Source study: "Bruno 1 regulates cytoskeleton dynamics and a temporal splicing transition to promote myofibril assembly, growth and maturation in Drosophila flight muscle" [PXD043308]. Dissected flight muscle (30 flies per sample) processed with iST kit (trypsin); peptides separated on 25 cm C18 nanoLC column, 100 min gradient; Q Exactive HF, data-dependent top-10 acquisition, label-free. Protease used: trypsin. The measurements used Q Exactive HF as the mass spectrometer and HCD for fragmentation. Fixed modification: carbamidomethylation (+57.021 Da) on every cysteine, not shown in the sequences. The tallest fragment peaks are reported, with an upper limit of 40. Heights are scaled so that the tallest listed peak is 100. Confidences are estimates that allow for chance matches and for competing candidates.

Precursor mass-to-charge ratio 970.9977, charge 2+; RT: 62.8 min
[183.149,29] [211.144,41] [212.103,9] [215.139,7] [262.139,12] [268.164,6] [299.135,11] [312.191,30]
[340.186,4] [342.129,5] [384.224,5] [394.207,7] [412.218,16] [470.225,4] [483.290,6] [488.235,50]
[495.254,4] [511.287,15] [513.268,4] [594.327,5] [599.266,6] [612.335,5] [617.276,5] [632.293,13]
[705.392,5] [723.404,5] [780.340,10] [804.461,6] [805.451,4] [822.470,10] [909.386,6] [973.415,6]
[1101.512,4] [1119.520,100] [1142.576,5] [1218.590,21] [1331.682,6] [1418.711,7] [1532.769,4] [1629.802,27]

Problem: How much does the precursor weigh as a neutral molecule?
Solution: A neutral mass of 1939.981 Da follows from (m/z − 1.00728) × 2.

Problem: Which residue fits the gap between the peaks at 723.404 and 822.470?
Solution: The separation is 99.066, consistent with valine (V) at residue mass 99.068.

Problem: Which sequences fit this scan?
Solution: PLTPNSLVPLEYEPEDK 99%

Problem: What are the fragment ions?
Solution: {"y2+": 262.14, "y4+": 488.24, "y5+": 617.28, "y6+": 780.34, "y7+": 909.39, "y9+": 1119.52, "y10+": 1218.59, "y11+": 1331.68, "y12+": 1418.71, "y14+": 1629.80, "b2+": 211.14, "b3+": 312.19, "b7+": 723.40, "b8+": 822.47, "y4-H2O+": 470.23, "y5-H2O+": 599.27, "y9-H2O+": 1101.51, "b7-H2O+": 705.39, "b8-H2O+": 804.46, "b8-NH3+": 805.45, "a2+": 183.15, "internal PN": 212.10, "internal LT": 215.14, "internal PNS": 299.14, "internal PLE": 340.19, "internal PED": 342.13, "internal PNSL": 412.22, "internal PNSLV": 511.29, "internal PLEYE": 632.29}

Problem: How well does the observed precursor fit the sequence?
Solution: Theory gives m/z 970.9962; the error is then +1.5 ppm.